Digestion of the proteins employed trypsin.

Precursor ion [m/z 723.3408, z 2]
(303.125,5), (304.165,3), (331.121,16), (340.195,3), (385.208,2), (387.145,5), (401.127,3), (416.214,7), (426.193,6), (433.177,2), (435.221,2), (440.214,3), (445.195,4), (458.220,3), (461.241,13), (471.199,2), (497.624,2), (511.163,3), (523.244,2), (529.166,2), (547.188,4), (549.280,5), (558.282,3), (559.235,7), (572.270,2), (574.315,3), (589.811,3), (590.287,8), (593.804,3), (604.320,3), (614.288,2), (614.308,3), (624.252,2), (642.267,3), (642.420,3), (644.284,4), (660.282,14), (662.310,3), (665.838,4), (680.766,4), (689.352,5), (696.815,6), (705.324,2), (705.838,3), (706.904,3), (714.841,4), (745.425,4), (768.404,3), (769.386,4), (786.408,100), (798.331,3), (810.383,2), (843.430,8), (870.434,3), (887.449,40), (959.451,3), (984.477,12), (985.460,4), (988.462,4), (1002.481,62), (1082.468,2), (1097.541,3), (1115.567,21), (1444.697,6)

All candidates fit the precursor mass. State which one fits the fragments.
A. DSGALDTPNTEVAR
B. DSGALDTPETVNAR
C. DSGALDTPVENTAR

The answer is C, DSGALDTPVENTAR. Matching the b and y ions to the spectrum gives 11 for A, 11 for B and 14 for C.

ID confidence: near certain
Peak identities: {"331.121": "b4", "426.193": "b5-H2O", "435.221": "y8-H2O^2+", "440.214": "int(PVEN)", "461.241": "y4", "549.280": "y10-H2O^2+", "558.282": "y10^2+", "559.235": "b6", "572.270": "y5-H2O", "590.287": "y5", "593.804": "y11^2+", "642.267": "b7-H2O", "660.282": "b7", "665.838": "y13^2+", "689.352": "y6", "714.841": "parent-NH3^2+", "768.404": "y7-H2O", "769.386": "y7-NH3", "786.408": "y7", "870.434": "y8-NH3", "887.449": "y8", "984.477": "y9-H2O", "985.460": "b10", "1002.481": "y9", "1082.468": "b11-NH3", "1097.541": "y10-H2O", "1115.567": "y10"}